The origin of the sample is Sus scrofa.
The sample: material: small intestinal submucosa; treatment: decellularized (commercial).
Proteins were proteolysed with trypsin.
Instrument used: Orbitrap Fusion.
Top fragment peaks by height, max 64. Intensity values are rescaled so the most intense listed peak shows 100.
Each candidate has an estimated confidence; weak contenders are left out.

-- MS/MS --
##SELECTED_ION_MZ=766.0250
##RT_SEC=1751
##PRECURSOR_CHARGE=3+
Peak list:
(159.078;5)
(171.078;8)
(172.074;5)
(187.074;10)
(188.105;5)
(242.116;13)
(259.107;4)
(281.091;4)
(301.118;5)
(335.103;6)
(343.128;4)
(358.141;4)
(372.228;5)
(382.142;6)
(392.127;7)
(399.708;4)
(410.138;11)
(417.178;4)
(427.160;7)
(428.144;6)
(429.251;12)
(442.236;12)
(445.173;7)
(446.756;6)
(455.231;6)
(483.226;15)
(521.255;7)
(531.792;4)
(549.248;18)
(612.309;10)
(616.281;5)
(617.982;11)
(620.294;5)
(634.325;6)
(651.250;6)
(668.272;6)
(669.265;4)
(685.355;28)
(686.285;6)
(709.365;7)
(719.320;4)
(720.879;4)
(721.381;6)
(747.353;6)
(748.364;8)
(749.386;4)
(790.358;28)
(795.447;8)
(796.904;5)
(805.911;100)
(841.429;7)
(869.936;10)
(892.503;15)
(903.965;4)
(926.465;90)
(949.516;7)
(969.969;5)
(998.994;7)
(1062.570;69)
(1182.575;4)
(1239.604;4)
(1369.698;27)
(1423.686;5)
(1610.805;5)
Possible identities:
1) GENGSP(+15.99)GAP(+15.99)GAP(+15.99)GHP(+15.99)GPP(+15.99)GPVGPAGK [moderate, 70%]
Fragment ions: a2 = 159.078; int(P(+15.99)G) = 171.078; int(NG) = 172.074; b2 = 187.074; int(P(+15.99)GA) = 242.116; int(NGS) = 259.107; b3 = 301.118; b4 = 358.141; y4 = 372.228; a5 = 417.178; b5-H2O = 427.160; b5-NH3 = 428.144; y5 = 429.251; b5 = 445.173; y10(2+) = 446.756; int(P(+15.99)GAP(+15.99)GA) = 483.226; y12(2+) = 531.792; int(P(+15.99)GAP(+15.99)GH) = 549.248; b8-H2O = 668.272; y15(2+) = 685.355; b8 = 686.285; y16(2+) = 720.879; y16(2+) 13C = 721.381; y17(2+) = 749.386; y9 = 795.447; y18(2+) = 805.911; y19(2+) = 841.429; y20(2+) = 869.936; y10 = 892.503; y21(2+) = 926.465; y11 = 949.516; y12 = 1062.570; y15 = 1369.698; y18 = 1610.805